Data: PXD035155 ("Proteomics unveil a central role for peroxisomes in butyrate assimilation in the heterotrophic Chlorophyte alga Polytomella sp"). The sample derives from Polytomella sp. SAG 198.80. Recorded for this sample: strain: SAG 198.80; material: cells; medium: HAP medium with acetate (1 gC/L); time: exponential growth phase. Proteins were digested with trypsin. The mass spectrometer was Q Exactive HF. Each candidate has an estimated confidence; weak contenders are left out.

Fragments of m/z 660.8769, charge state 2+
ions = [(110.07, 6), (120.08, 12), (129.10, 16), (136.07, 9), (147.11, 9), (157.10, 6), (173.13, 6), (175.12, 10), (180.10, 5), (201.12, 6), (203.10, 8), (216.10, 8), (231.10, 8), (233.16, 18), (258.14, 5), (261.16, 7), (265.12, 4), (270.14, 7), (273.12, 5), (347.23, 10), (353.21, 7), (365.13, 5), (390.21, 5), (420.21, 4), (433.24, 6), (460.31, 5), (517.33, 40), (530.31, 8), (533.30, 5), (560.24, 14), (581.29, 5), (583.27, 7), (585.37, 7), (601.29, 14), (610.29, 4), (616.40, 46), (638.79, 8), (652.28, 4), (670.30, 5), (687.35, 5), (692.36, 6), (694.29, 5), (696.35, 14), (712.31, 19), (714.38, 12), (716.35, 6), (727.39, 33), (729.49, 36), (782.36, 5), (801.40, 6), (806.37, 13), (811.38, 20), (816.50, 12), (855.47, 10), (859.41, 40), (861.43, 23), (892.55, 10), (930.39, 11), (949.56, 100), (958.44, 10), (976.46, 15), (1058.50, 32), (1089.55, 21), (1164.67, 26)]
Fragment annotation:
ion	m/z
y1 +K	147.11
y3 +TV	347.23
y4 +L	460.31
y5 +G	517.33
y6 +V	616.40
y7 +I	729.49
y8 +Y	892.55
y9 +G	949.56
y11 +SQ	1164.67
b2 +GV	157.10
b9	861.43
y10-H2O^2	530.31
b7-H2O	687.35
a2	129.10
int. TV-CO	173.13
int. TV	201.12
int. SQ	216.10
int. SQG	273.12
int. GYIV	433.24
immonium Y	136.07
Candidates:
  GVSQGYIVGLTVK: firm, 99%
Modifications: none
Chemical formula: C60H101N15O18
Theoretical neutral mass: 1319.7449 Da
Precursor mass error: -4.3 ppm
From protein: Uncharacterized protein (PPAR00522_LOCUS6965, A0A7S0UZT2)
Location: 175-187